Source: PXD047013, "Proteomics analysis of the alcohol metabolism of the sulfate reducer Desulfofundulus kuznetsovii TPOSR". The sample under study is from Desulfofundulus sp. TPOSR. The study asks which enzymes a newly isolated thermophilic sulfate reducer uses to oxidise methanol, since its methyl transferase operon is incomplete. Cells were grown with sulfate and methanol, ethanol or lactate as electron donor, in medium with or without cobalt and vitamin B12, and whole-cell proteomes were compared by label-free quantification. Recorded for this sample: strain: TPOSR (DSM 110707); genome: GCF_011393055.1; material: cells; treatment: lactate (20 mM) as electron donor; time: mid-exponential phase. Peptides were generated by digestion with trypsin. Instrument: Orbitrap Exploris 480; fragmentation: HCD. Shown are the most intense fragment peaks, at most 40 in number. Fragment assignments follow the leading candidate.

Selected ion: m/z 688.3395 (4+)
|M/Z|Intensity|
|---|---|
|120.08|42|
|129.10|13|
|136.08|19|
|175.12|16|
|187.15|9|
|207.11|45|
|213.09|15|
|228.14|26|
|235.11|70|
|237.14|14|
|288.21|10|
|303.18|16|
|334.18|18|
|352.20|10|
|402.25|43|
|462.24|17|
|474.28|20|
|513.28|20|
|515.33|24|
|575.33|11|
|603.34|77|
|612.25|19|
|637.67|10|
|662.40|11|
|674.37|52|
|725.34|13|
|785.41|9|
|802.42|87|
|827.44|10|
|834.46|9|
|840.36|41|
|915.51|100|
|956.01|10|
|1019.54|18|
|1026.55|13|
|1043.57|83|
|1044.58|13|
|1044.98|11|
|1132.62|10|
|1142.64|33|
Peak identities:
y_1	175.12
y_3	303.18
y_4	402.25
y_5	515.33
y_6	662.40
y_8	834.46
y_10	1019.54
y_11	1132.62
y_17^2	956.01
y_17^3	637.67
b_2	237.14
b_5	612.25
b_6	725.34
b_7	840.36
b_18^2	1044.98
int. VAG	228.14
imm(F)	120.08
imm(Y)	136.08
First choice: HVMEDLDPDFYQKINAGDFIVAGR
Confidence in the match: 99%
Alternative assignments: none
Mods: none; Formula: C123H184N32O38S; Calculated monoisotopic mass: 2749.3170 Da; Explained intensity: 32%; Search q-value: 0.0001; Protein: 3-isopropylmalate dehydratase small subunit (leuD, A0A1M6IT39); Measured neutral mass: 2749.329 Da
Probably mixed in: SFVQLQAEWIR (2+, m/z 688.87): b_2 235.11, y_2 288.21, b_3 334.18, b_4 462.24, b_5 575.33, y_5 674.37, y_6 802.42, y_7 915.51, y_8 1043.57, y_9 1142.64